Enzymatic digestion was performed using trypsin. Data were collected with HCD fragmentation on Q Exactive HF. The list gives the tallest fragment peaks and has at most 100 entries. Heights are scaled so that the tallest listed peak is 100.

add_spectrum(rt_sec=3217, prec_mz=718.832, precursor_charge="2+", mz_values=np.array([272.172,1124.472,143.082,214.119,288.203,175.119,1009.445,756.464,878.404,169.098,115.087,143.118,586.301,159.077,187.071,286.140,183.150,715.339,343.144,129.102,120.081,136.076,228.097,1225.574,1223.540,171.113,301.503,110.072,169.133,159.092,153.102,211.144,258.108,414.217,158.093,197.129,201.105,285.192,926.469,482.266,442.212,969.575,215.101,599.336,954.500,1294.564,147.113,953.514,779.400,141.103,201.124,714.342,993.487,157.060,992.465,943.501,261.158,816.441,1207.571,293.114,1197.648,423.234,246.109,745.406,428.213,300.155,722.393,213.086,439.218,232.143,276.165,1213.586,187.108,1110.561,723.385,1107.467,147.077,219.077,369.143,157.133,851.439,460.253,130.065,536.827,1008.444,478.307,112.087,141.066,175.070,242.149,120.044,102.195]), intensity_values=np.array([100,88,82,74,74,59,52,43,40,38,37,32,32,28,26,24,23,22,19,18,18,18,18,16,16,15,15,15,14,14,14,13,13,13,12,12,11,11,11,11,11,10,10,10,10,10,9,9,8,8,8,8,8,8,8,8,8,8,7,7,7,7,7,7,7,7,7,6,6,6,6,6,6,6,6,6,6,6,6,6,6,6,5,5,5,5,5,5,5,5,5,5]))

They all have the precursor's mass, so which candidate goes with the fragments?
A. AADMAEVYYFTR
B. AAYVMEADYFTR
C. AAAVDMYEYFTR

(C)
b and y ions matched: 7 for A, 6 for B and 13 for C.

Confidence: near certain, 99%
Peaks accounted for: 175.119 y1, 276.165 y2, 423.234 y3, 586.301 y4, 715.339 y5, 878.404 y6, 1009.445 y7, 1124.472 y8, 1223.540 y9, 1294.564 y10, 143.082 b2, 214.119 b3, 428.213 b5, 158.093 y1-NH3, 115.087 a2, 242.149 AAV internal, 286.140 AVD internal, 112.087 immonium R-NH3, 120.081 immonium F, 136.076 immonium Y